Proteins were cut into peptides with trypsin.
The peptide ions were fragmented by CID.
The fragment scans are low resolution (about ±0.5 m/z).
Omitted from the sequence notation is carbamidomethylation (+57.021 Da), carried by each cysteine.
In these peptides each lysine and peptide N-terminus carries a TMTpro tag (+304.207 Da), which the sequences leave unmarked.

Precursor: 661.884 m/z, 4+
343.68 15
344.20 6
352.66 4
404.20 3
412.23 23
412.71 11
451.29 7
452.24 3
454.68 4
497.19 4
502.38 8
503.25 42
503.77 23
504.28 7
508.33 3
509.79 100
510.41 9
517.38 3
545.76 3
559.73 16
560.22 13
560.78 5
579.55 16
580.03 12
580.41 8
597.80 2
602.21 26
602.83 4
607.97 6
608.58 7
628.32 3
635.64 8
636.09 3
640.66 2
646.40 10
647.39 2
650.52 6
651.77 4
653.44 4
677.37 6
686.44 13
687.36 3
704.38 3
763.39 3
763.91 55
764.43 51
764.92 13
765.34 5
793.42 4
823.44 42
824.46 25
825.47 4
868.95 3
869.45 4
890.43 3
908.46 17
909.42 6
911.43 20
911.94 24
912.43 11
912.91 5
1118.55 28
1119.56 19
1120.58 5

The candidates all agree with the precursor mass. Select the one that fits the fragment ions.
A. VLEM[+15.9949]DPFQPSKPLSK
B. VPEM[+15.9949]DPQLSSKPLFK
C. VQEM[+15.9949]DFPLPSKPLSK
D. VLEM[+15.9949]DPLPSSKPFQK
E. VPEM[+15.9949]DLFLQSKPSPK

Candidate D.

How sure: 0.99
Peaks accounted for:
404.20,b1
412.23,y4^2+
451.29,y1
503.25,b6^2+
509.79,y8^3+
517.38,b2
559.73,b7^2+
580.03,y10^3+
646.40,b3
647.39,b3 iso1
686.44,b10-H2O^2+
763.91,y8^2+
793.42,b4
823.44,y4
824.46,y4 iso1
868.95,y10^2+
890.43,b5-H2O
908.46,b5
909.42,b5 iso1
911.94,b11^2+
1118.55,b7
1119.56,b7 iso1